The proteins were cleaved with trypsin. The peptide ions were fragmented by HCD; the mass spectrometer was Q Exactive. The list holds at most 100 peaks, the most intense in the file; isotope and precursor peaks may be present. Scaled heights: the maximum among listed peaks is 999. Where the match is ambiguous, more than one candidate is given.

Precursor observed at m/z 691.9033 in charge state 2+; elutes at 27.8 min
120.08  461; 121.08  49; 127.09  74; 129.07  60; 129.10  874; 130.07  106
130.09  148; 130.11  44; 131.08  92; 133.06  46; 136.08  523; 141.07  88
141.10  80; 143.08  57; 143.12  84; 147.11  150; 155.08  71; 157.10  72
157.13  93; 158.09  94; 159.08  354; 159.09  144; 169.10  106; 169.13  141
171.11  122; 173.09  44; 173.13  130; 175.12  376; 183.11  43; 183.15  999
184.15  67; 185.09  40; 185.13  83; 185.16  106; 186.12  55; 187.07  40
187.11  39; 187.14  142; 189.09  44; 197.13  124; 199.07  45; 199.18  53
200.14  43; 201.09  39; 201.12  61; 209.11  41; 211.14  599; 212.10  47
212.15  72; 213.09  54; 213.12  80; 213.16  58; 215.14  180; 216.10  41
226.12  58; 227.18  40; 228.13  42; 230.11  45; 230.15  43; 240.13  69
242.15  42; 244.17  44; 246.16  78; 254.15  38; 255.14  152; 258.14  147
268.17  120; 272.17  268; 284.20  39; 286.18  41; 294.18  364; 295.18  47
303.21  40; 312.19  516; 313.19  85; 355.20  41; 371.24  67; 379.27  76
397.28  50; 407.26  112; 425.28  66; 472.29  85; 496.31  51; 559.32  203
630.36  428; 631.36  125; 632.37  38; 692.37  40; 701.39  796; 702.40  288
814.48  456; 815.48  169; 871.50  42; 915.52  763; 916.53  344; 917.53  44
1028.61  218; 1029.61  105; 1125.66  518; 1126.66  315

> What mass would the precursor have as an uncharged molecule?
Computed: 1381.792 Da. Method: (m/z − 1.00728) × 2.

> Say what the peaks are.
{"175.12": "y1 +R", "272.17": "y2 +P", "371.24": "y3 +V", "472.29": "y4 +T", "559.32": "y5 +S", "630.36": "y6 +A", "701.39": "y7 +A", "814.48": "y8 +I", "915.52": "y9 +T", "1028.61": "y10 +L", "1125.66": "y11 +P", "159.08": "b2 +TG", "258.14": "b3 +V", "355.20": "b4 +P", "158.09": "y1-NH3", "255.14": "y2-NH3", "141.07": "b2-H2O", "240.13": "b3-H2O", "131.08": "a2", "230.15": "a3", "212.10": "internal AAS-H2O", "230.11": "internal AAS", "254.15": "internal GVP", "268.17": "internal TIA-H2O", "286.18": "internal TIA", "294.18": "internal PLT-H2O", "312.19": "internal PLT", "425.28": "internal PLTI", "496.31": "internal PLTIA", "295.18": "internal PLT-H2O M+1", "313.19": "internal PLT M+1", "631.36": "y6 M+1", "632.37": "y6 M+2", "702.40": "y7 M+1", "815.48": "y8 M+1", "916.53": "y9 M+1", "917.53": "y9 M+2", "1029.61": "y10 M+1", "1126.66": "y11 M+1"}

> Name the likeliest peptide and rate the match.
TGVPLTIAASTVPR, confident, 99%

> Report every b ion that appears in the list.
b2, b3 and b4.